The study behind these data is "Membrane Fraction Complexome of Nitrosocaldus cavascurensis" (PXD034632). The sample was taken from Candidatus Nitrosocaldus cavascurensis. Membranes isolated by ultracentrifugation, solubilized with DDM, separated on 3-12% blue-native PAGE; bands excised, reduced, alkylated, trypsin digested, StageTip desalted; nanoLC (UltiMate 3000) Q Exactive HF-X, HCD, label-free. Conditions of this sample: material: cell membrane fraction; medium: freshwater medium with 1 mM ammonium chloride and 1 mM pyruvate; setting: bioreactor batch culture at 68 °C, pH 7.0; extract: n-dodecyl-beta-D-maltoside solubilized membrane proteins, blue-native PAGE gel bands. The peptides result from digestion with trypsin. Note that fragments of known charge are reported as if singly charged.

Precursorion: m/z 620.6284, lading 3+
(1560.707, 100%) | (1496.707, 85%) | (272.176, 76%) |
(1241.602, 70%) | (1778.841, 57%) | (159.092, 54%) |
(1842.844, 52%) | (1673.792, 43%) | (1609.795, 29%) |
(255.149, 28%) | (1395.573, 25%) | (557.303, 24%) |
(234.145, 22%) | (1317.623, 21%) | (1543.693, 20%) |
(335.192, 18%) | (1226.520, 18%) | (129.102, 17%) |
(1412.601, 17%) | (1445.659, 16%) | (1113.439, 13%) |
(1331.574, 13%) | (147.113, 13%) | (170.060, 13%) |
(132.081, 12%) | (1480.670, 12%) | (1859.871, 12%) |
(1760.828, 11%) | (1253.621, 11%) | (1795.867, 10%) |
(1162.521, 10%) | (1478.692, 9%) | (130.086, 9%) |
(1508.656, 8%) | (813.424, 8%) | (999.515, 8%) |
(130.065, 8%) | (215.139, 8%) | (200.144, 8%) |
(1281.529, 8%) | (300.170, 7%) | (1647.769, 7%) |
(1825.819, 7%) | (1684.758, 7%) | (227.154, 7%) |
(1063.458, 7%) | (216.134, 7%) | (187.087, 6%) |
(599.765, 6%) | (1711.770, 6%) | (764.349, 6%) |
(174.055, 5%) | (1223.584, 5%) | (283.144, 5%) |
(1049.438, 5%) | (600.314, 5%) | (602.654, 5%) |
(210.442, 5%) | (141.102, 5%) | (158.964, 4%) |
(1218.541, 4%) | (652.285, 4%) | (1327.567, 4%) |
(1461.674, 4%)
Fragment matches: y1-H2O at 129.10 | y1-NH3 at 130.09 | y1 at 147.11 | immonium W at 159.09 | int(IT) at 215.14 | y2-H2O at 216.13 | y2 at 234.15 | a2 at 272.18 | b2 at 300.17 | y3 at 335.19 | b8-NH3 at 1063.46 | y11-CH4SO at 1253.62 | b10-NH3 at 1281.53 | y11 at 1317.62 | b11-NH3 at 1395.57 | b11 at 1412.60 | y13-CH4SO at 1496.71 | b12-NH3 at 1508.66 | y13-NH3 at 1543.69 | y13 at 1560.71 | y14-CH4SO at 1609.80 | y14 at 1673.79 | precursor at 1859.87
Assignment: WINEHRDEAM[Oxidation]NITSK
Reliability: almost certain, 99%
Modified residues: oxidation on M10; Formula: C78H122N24O27S; Backbone bonds with an ion: 7 of 14; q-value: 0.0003; Protein's organism: Candidatus Nitrosocaldus; Neutral mass: 1858.863 Da; Order not shown by the fragments: N3-E4, H5-N11